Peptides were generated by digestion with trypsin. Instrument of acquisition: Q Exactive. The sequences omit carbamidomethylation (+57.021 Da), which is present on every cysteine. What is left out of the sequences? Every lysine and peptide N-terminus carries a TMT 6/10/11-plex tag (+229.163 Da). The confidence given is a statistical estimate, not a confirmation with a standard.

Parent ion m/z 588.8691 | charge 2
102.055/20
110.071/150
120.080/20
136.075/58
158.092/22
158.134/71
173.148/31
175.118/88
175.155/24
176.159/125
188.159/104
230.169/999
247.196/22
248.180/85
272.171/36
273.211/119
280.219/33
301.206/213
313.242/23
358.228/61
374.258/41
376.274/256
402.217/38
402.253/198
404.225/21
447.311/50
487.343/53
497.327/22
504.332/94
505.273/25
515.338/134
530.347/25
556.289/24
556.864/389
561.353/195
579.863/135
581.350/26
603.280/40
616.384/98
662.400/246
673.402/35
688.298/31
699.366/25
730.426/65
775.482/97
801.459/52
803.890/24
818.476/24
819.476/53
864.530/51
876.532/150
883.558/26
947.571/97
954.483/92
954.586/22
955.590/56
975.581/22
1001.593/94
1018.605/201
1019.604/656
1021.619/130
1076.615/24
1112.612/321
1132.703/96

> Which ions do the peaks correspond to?
230.169 cleaved tag, 376.274 y1, 662.400 y5, 301.206 b1, 402.253 b2, 561.353 y4, 876.532 y7, 579.863 parent-H2O^2+, 515.338 b3, 273.211 a1, 616.384 b4, 775.482 y6, 504.332 y3, 730.426 b6, 487.343 a3, 801.459 b7, 447.311 y2, 374.258 a2, 673.402 b5, 497.327 b3-H2O

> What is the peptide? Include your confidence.
ATLTGGAK
Certainty: very strong
Runners-up: n/a

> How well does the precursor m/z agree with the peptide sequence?
The m/z calculates to 588.8713, so the error is -3.7 ppm.

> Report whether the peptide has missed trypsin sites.
No missed cleavages.